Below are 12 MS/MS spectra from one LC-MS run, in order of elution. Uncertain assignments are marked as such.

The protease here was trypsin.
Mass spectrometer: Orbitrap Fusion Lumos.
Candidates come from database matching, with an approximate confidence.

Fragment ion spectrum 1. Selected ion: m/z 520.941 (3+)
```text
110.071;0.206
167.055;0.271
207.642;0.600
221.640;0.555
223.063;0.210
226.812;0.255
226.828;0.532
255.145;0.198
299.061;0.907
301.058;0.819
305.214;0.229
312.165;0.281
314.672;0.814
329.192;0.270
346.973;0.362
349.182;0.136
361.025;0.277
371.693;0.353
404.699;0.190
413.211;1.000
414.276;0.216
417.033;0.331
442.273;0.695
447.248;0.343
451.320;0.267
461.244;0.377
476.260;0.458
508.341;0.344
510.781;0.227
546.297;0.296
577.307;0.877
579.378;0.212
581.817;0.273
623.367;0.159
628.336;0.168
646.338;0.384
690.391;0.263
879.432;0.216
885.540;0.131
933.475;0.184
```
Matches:
* (+304.21)-HADNT(+27.99)LTFGPR | 0.90
Neutral mass: 1559.801 Da | Order not shown by the fragments: A2-D3, G9-R11
Matched peaks:
577.307,y5
314.672,b3++
442.273,b1
221.640,b1++
476.260,y4
371.693,b4++
312.165,y3-NH3
329.192,y3
690.391,y6
305.214,intact tag
414.276,a1
110.071,imm. H
255.145,y2-NH3
933.475,y8
628.336,b3

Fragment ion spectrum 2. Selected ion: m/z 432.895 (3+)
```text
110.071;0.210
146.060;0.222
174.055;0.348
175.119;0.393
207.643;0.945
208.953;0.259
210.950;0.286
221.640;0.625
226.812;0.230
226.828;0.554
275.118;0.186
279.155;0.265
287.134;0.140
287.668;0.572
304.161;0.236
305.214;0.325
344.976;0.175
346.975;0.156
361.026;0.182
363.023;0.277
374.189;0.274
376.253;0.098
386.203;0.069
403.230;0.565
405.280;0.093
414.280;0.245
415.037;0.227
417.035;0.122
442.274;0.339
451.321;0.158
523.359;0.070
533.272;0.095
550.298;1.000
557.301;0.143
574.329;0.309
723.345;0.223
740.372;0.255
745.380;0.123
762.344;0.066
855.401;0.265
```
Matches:
* (+304.21)-HDW(+3.99)FVER | 0.90
Neutral mass: 1295.663 Da | Order not shown by the fragments: none
Matched peaks:
550.298,y4
221.640,b1++
403.230,y3
175.119,y1
442.274,b1
305.214,intact tag
374.189,b3++
855.401,y6
279.155,b2++
740.372,y5
414.280,a1
304.161,y2
723.345,y5-NH3
110.071,imm. H
557.301,b2
287.134,y2-NH3
533.272,y4-NH3
386.203,y3-NH3

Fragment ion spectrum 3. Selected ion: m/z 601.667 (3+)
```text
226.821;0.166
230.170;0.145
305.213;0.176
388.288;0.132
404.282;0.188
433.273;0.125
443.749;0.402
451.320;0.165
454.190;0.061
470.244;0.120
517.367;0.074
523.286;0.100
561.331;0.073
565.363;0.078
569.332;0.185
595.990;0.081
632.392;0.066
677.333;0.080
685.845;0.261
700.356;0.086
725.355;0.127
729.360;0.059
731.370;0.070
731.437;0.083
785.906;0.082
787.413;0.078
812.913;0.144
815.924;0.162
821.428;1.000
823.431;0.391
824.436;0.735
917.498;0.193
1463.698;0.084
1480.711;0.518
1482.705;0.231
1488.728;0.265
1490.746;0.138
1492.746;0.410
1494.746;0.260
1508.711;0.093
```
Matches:
* (+304.21)-VLNNGDLGENK(+304.21) with a sodium ion in place of a proton (+21.982 Da) (unlocalised) | 0.90
Neutral mass: 1801.979 Da
Matched peaks:
443.749,y5++
917.498,b6
404.282,b1
305.213,intact tag
451.320,y1
700.356,y10++
595.990,precursor-NH3+++
565.363,y2
517.367,b2

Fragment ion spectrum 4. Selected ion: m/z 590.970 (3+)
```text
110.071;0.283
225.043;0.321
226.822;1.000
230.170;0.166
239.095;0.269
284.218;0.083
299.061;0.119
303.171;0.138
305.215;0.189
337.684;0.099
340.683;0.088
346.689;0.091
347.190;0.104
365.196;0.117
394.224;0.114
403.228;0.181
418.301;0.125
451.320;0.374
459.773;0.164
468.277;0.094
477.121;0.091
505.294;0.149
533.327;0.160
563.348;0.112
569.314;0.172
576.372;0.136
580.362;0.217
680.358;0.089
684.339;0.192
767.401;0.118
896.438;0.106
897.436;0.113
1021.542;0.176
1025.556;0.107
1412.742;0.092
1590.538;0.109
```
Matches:
* (+304.21)-IDM(+15.99)SEYMEK(+304.21) with an M+1 precursor | 0.99
Neutral mass: 1769.888 Da (M+1 peak) | Order not shown by the fragments: Y6-M7
Matched peaks:
451.320,y1
580.362,y2
305.215,intact tag
533.327,b2
418.301,b1
767.401,b4
897.436,b5 iso1
896.438,b5
680.358,b3

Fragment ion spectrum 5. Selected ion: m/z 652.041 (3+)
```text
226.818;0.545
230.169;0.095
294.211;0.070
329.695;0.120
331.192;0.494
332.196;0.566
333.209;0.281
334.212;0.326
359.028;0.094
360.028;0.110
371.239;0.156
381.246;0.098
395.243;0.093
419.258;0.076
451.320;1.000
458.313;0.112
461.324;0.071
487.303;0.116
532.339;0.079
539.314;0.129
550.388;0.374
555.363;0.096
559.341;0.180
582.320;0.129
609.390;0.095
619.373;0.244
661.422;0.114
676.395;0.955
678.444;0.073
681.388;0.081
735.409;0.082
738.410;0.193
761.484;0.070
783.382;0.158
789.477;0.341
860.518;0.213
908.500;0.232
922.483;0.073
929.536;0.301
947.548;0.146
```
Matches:
* (+304.21)-NISGIASVDDQVK(+304.21) | 0.99
Neutral mass: 1953.101 Da | Order not shown by the fragments: none
Matched peaks:
451.320,y1
676.395,b4
550.388,y2
789.477,b5
929.536,b7-H2O
619.373,b3
908.500,y5
860.518,b6
947.548,b7
661.422,y3-NH3
532.339,b2
419.258,b1
678.444,y3
761.484,a5

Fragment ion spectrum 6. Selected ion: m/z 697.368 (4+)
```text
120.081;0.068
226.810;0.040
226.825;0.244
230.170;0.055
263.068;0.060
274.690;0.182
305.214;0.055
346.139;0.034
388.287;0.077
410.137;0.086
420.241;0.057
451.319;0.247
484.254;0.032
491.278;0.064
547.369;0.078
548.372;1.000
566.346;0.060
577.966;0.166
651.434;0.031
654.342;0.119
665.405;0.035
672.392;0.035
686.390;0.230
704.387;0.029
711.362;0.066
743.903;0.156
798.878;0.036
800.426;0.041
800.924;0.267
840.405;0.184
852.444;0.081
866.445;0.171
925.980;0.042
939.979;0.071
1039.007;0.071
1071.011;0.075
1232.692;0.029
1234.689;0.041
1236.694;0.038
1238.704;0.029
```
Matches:
* (+304.21)-DAYGEVK(+304.21)EN(+0.98)MFMDVPK(+304.21) | 0.85
Neutral mass: 2785.443 Da | Order not shown by the fragments: V6-K7, E8-V14
Matched peaks:
548.372,y2
451.319,y1
686.390,b7++
840.405,b5
274.690,y2++
654.342,b3
120.081,imm. F
711.362,b4
491.278,b2
420.241,b1
305.214,intact tag

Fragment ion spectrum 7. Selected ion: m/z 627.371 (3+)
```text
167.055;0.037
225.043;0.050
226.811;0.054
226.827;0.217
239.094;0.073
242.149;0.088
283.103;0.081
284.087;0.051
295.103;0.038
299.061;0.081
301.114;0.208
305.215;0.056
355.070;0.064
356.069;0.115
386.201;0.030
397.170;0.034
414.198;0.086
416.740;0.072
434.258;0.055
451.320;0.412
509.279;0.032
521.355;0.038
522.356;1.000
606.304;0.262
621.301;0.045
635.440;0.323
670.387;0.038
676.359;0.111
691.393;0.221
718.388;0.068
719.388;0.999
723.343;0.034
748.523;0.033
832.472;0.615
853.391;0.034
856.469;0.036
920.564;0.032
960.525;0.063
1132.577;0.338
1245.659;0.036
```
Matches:
* (+304.21)-ES(+27.99)GIIQGDLIAK(+304.21) | 0.90
Neutral mass: 1879.091 Da | Order not shown by the fragments: S2-G3, G7-D8
Matched peaks:
522.356,y2
719.388,b4
832.472,b5
451.320,y1
1132.577,b8
635.440,y3
606.304,b3
691.393,a4
301.114,internal-QGD
242.149,internal-IQ
414.198,internal-IQGD
960.525,b6
305.215,intact tag
434.258,b1
1245.659,b9
748.523,y4
920.564,y6

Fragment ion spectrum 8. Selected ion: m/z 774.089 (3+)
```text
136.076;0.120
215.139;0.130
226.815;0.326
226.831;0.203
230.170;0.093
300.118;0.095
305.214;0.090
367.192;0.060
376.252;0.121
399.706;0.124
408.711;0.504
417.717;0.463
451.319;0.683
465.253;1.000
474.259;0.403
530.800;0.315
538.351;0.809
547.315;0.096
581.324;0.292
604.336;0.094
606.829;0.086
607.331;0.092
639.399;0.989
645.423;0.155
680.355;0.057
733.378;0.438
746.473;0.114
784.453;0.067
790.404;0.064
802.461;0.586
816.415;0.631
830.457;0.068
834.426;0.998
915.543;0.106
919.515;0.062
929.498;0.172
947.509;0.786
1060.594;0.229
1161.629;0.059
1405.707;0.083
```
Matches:
* (+304.21)-AGNGETILTS(+27.99)ELYTSK(+304.21) | 0.85
Neutral mass: 2319.245 Da | Order not shown by the fragments: G2-N3, T9-E11
Matched peaks:
834.426,b6
639.399,y3
538.351,y2
947.509,b7
451.319,y1
816.415,b6-H2O
802.461,y4
733.378,b5
1060.594,b8
929.498,b7-H2O
215.139,internal-TI
376.252,b1
136.076,imm. Y
915.543,y5
547.315,b3
604.336,b4
305.214,intact tag
1405.707,b11
784.453,y4-H2O
919.515,a7

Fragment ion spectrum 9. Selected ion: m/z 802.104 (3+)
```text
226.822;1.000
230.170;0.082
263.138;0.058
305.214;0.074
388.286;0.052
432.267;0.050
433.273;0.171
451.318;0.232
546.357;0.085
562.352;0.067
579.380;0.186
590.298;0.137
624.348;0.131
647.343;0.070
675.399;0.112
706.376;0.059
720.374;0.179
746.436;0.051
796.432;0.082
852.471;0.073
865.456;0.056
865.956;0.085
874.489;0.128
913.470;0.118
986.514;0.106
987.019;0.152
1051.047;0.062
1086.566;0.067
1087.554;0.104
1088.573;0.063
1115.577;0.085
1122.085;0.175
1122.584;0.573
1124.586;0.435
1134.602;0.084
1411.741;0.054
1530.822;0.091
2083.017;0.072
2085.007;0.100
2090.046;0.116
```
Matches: unknown
Neutral mass: 2403.290 Da

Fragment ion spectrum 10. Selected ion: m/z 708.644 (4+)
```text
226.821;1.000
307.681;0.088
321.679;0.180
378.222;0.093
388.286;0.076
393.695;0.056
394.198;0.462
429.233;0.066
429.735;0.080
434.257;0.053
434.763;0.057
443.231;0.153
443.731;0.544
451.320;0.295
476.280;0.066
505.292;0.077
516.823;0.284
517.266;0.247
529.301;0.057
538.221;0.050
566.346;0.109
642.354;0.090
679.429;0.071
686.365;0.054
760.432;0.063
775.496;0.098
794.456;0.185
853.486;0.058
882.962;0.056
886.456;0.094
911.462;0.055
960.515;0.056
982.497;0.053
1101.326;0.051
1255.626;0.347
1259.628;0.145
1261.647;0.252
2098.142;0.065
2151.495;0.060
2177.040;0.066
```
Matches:
* (+304.21)-EAHIITVEDPIEFVHPNLK(+304.21) and a sodium ion in place of a proton (+21.982 Da), position not fixed by the fragments | 0.90
Neutral mass: 2830.547 Da
Matched peaks:
451.320,y1
321.679,b3++
775.496,y4
378.222,b4++
642.354,b3
505.292,b2
476.280,b6-H2O++
760.432,y10++
434.763,b5++
960.515,b14++
686.365,b15+++
434.257,b1

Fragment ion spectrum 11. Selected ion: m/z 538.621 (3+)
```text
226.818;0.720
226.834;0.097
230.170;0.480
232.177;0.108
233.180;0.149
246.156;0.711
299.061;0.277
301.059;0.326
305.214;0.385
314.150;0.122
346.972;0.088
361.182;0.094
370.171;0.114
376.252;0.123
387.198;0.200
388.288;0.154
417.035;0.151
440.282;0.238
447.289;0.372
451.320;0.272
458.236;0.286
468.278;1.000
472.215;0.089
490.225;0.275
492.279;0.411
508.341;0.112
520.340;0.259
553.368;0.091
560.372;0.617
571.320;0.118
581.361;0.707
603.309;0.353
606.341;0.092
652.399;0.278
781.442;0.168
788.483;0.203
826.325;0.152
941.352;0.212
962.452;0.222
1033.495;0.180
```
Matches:
* (+304.21)-YIAET(-18.01)FLEDAR | 0.85
Neutral mass: 1612.841 Da | Order not shown by the fragments: T5-F6, A10-R11
Matched peaks:
468.278,b1
246.156,y2
581.361,b2
305.214,intact tag
603.309,y5
652.399,b3
490.225,y4
440.282,a1
962.452,y8
1033.495,y9
781.442,b4
361.182,y3
553.368,a2
472.215,y4-H2O

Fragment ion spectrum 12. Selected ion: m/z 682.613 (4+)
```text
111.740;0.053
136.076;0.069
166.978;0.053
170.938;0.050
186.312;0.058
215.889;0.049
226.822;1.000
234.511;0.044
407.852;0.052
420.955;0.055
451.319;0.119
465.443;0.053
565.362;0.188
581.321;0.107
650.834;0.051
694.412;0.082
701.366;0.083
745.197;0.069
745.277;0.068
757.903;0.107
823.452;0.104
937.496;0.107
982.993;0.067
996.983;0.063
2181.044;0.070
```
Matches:
* (+304.21)-EFLENYLLTDEGLEAVNK(+304.21), carrying a sodium ion in place of a proton (+21.982 Da) at an undetermined site | 0.90
Neutral mass: 2726.423 Da
Matched peaks:
565.362,y2
451.319,y1
581.321,b2
757.903,y11++
937.496,b5
823.452,b4
701.366,y10++
694.412,b3
136.076,imm. Y
650.834,y9++